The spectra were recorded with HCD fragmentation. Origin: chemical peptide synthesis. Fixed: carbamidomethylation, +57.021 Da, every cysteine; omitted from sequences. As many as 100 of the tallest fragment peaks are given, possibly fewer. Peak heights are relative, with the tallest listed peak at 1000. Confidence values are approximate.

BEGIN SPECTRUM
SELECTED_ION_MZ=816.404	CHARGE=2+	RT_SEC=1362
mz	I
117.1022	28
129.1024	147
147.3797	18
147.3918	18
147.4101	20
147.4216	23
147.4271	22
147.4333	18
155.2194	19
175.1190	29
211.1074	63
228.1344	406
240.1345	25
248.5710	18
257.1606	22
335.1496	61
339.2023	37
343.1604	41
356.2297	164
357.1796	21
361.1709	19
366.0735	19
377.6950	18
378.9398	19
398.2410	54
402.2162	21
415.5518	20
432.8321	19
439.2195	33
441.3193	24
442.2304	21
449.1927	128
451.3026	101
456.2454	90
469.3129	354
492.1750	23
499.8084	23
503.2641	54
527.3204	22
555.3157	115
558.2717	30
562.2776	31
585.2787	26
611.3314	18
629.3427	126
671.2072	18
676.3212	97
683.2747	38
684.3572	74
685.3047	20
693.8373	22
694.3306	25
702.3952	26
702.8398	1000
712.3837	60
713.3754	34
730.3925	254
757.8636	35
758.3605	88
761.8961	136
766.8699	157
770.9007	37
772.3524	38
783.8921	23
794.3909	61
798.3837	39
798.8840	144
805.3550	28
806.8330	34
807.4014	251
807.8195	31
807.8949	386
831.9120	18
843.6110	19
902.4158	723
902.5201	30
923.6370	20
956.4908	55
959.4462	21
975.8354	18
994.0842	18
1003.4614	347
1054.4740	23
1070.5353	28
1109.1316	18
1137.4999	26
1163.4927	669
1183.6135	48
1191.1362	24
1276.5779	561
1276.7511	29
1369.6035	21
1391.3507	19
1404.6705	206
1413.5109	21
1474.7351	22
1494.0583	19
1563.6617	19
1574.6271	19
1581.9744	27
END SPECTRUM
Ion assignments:
175.1190	y1
335.1496	y2
449.1927	y3
562.2776	y4
676.3212	y5
805.3550	y6
902.4158	y7
1003.4614	y8
1163.4927	y9
1276.5779	y10
1404.6705	y11
702.8398	y11^2+
766.8699	y12^2+
228.1344	b2
356.2297	b3
469.3129	b4
629.3427	b5
730.3925	b6
956.4908	b8
1070.5353	b9
1183.6135	b10
693.8373	y11-18^2+
694.3306	y11-17^2+
757.8636	y12-18^2+
758.3605	y12-17^2+
211.1074	b2-17
339.2023	b3-17
451.3026	b4-18
611.3314	b5-18
712.3837	b6-18
441.3193	a4
702.3952	a6
807.4014	precursor-18^2+
807.8949	precursor-17^2+
257.1606	int. QK
357.1796	int. ENI
402.2162	int. KLC
503.2641	int. KLCT
Candidate: VQKLCTPENINCR
Estimated probability: 99%
Could also be: -
PTMs: only the fixed ones
Elemental formula: C66H114N22O22S2
Matched intensity: 76%
Neutral mass: 1630.793 Da
Residues whose order the peaks leave open: none